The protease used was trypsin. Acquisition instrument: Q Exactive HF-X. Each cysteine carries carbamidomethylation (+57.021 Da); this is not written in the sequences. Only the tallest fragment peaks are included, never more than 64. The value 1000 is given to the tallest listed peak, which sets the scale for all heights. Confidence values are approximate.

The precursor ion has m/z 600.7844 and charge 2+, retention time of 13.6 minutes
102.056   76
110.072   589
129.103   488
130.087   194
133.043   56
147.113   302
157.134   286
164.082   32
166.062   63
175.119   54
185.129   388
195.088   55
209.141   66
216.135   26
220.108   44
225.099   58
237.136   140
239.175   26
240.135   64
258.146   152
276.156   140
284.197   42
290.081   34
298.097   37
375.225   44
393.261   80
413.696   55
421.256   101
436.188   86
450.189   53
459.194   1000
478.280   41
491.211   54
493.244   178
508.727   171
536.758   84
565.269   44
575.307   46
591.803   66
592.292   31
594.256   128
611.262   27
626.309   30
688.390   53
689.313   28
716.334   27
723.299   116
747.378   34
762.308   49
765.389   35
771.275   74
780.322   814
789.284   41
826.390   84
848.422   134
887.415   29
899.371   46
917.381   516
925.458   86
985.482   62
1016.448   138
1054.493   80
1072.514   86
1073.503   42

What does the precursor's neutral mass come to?
In daltons, 1199.554, from (m/z − 1.00728) × 2.

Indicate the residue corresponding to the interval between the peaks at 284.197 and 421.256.
A difference of 137.059 is observed; it matches histidine (H), residue mass 137.059.

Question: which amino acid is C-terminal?
The residue is lysine (K).

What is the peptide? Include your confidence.
ALVHGEGTCEK [very high]

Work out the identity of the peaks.
102.056 (E immonium), 110.072 (H immonium), 129.103 (y1-H2O), 130.087 (y1-NH3), 133.043 (C(cam) immonium), 147.113 (y1), 157.134 (a2), 185.129 (b2), 195.088 (int. HG), 209.141 (int. VH-CO), 237.136 (int. VH), 258.146 (y2-H2O), 276.156 (y2), 284.197 (b3), 290.081 (int. CE), 393.261 (a4), 421.256 (b4), 436.188 (y3), 450.189 (y8-H2O++), 459.194 (y8++), 478.280 (b5), 508.727 (y9++), 565.269 (y10++), 594.256 (y5), 723.299 (y6), 747.378 (b8-H2O), 762.308 (y7-H2O), 765.389 (b8), 780.322 (y7), 899.371 (y8-H2O), 917.381 (y8), 1016.448 (y9)

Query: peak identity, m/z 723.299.
What appears at m/z 723.299 is y6, namely the last 6 residues (EGTCEK), charge 1+.

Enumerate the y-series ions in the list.
y1, y2, y3, y5, y6, y7, y8, y9 and y10.